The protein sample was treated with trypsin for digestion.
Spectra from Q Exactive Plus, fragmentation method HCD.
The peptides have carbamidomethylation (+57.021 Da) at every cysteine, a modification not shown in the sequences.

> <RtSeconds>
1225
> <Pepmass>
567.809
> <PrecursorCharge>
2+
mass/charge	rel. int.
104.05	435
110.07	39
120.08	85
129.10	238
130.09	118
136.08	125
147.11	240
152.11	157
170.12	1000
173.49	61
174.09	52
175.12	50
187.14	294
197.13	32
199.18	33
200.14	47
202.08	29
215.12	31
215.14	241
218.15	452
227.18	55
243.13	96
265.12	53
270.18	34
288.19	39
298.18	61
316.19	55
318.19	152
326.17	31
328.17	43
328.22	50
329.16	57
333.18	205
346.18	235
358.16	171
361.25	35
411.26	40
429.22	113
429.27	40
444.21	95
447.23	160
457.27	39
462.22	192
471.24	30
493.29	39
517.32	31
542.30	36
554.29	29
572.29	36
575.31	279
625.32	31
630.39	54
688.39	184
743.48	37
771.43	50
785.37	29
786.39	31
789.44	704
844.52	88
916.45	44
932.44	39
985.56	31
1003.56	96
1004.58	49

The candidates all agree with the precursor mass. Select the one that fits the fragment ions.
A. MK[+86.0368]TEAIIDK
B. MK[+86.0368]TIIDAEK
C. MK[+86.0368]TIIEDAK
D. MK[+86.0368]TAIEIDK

Best fit: C
A count of matched b and y ions gives 6 for A, 8 for B, 10 for C and 6 for D.

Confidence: 90%
Annotated peaks: {"104.05": "M immonium", "129.10": "y1-H2O", "130.09": "y1-NH3", "147.11": "y1", "187.14": "internal-TI-CO", "197.13": "internal-TI-H2O", "199.18": "internal-II-CO", "200.14": "y2-H2O", "215.14": "internal-TI", "218.15": "y2", "227.18": "internal-II", "243.13": "internal-IE", "288.19": "internal-K[+86.0368]T-CO", "298.18": "internal-K[+86.0368]T-H2O", "316.19": "internal-K[+86.0368]T", "318.19": "a2", "328.17": "b2-H2O", "328.22": "internal-TII", "329.16": "b2-NH3", "333.18": "y3", "346.18": "b2", "358.16": "internal-IED", "411.26": "internal-K[+86.0368]TI-H2O", "429.22": "b3-H2O", "429.27": "internal-K[+86.0368]TI", "444.21": "y4-H2O", "447.23": "b3", "457.27": "internal-TIIE", "462.22": "y4", "471.24": "internal-IIED", "493.29": "y8-H2O++", "542.30": "b4-H2O", "575.31": "y5", "688.39": "y6", "771.43": "y7-H2O", "789.44": "y7", "985.56": "y8-H2O", "1003.56": "y8"}